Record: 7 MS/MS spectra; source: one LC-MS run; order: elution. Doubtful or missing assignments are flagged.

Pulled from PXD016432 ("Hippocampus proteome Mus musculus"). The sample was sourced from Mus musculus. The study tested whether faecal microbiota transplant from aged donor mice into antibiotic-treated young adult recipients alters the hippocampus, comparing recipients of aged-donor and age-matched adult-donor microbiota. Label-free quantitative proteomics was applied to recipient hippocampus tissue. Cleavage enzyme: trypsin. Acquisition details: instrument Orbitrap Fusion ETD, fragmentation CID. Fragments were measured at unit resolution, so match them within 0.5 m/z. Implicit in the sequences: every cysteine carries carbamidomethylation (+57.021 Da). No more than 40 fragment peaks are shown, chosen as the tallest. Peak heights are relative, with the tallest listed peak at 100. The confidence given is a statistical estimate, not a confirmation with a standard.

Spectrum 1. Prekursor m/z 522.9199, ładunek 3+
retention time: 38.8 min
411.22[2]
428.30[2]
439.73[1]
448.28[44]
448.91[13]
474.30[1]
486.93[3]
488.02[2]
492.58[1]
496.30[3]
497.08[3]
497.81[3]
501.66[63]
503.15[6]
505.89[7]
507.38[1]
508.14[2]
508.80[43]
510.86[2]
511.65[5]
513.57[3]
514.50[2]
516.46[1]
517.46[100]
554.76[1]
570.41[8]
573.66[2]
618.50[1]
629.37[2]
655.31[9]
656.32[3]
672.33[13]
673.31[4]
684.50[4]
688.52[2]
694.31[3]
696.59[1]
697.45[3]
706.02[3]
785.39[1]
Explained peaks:
428.30: b(3)
448.28: y(7)^2
505.89: y(8)^2
570.41: y(9)^2
655.31: b(5)-17
656.32: b(5)-17+i
672.33: b(5)
673.31: b(5)+i
684.50: y(11)^2
694.31: y(5)-17
Rank 1: (+43.01)-RLDEDLAGYCRR
P(correct): 85%
Other candidates: anything else 15%
Calculated mass: 1565.7369 Da; Error: +0.6 ppm; Intensity explained: 26%; Source protein: 2',3'-cyclic-nucleotide 3'-phosphodiesterase (Cnp, P16330)

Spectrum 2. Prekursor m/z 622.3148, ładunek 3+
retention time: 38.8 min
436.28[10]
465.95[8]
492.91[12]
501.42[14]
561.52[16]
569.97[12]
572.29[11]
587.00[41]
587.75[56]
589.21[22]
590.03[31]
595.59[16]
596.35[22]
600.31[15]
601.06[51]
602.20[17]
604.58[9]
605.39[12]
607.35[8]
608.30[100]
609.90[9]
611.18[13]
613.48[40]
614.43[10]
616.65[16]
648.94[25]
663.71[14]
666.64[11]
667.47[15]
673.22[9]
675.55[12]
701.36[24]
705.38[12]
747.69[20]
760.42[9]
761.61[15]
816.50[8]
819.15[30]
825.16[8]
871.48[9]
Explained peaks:
572.29: y(5)-18
590.03: y(5)
616.65: prec-18^3
760.42: y(7)
761.61: y(13)^2
819.15: y(14)^2
Rank 1: (+43.01)-GKDLYLEDQGLAEKDK
P(correct): 30%
Other candidates: anything else 70%

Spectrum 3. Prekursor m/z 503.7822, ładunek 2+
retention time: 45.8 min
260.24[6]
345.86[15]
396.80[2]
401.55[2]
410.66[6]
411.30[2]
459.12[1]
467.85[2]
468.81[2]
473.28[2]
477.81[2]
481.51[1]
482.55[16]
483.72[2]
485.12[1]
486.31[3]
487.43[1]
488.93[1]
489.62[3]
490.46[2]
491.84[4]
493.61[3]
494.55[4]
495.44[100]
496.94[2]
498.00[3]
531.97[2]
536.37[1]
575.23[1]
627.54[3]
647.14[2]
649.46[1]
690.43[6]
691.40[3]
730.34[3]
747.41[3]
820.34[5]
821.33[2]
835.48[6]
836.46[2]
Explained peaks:
260.24: y(2)
730.34: b(6)-17
747.41: b(6)
835.48: y(7)
836.46: y(7)+i
Rank 1: (+43.01)-KGEIFELK
P(correct): 30%
Other candidates: K(+43.01)GEIFELK 5%; anything else 65%

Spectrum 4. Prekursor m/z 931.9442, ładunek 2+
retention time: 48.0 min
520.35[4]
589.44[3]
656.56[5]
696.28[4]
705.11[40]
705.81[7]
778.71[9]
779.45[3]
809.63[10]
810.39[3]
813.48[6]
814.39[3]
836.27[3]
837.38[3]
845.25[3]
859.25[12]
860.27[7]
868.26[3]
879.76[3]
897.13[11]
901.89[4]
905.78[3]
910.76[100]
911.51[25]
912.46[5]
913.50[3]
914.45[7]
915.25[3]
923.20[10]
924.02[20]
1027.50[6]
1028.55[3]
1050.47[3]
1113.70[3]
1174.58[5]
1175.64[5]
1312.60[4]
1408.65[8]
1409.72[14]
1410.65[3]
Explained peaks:
589.44: y(6)
656.56: y(12)^2
705.11: y(13)^2
778.71: y(14)^2
809.63: b(14)^2
813.48: y(8)
814.39: y(8)+i
836.27: b(6)
923.20: prec-18^2
1027.50: y(10)
1028.55: y(10)+i
1050.47: b(8)
1174.58: y(11)
1408.65: y(13)
Rank 1: (+43.01)-TYFPHFDVSHGSAQVK
P(correct): 85%
Other candidates: anything else 15%
Calculated mass: 1861.8747 Da; Error: -0.5 ppm; Intensity explained: 31%

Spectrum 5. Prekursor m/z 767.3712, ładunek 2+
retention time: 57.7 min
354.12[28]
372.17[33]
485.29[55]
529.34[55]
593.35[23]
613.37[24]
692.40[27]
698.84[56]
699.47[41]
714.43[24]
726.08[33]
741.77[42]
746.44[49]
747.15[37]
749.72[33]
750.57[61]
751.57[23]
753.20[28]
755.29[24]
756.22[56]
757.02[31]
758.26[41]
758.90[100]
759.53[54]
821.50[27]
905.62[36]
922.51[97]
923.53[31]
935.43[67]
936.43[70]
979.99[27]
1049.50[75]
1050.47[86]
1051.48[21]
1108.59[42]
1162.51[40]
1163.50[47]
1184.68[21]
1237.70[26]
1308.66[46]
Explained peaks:
354.12: b(3)-18
372.17: b(3)
485.29: b(4)
758.26: prec-18^2
935.43: y(7)
1049.50: y(8)
1162.51: y(9)
Rank 1: (+43.01)-QSIINPDWNFEK
P(correct): 40%
Other candidates: anything else 60%

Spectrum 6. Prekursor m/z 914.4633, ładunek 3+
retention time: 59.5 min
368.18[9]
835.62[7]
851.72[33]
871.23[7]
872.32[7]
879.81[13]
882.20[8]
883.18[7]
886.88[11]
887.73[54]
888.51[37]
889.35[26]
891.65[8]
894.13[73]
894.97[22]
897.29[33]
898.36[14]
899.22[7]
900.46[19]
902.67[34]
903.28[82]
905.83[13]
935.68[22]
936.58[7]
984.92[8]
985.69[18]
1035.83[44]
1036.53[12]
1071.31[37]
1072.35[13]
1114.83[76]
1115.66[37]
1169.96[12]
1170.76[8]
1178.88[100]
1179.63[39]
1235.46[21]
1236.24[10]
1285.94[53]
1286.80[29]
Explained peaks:
368.18: b(3)-18
835.62: y(15)^2
871.23: y(16)^2
872.32: b(8)
935.68: y(17)^2
984.92: y(18)^2
1035.83: y(19)^2
1071.31: y(20)^2
1114.83: y(21)^2
1178.88: y(22)^2
1235.46: y(23)^2
1285.94: y(24)^2
Rank 1: (+43.01)-QTLQSATVEAIEADEAIKGFSPQHK
P(correct): 35%
Other candidates: anything else 65%

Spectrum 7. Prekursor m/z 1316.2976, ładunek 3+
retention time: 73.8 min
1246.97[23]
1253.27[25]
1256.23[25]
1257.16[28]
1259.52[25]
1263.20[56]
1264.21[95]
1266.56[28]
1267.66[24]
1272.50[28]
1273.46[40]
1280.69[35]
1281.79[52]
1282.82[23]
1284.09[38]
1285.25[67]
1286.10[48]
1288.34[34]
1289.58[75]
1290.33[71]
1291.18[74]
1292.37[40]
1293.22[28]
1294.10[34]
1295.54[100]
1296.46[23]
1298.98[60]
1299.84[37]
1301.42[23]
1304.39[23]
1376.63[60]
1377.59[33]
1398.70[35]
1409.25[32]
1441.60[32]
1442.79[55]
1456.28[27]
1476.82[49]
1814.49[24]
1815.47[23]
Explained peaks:
1289.58: y(11)
1376.63: y(12)
1377.59: y(12)+i
1398.70: y(23)^2
Rank 1: IEN(+0.98)ISHLTELQEFWMNDNLLESWSDLDELKGAR
P(correct): 30%
Other candidates: IENISHLTELQEFWMNDN(+0.98)LLESWSDLDELKGAR 10%; IENISHLTELQEFWMN(+0.98)DNLLESWSDLDELKGAR 10%; anything else 50%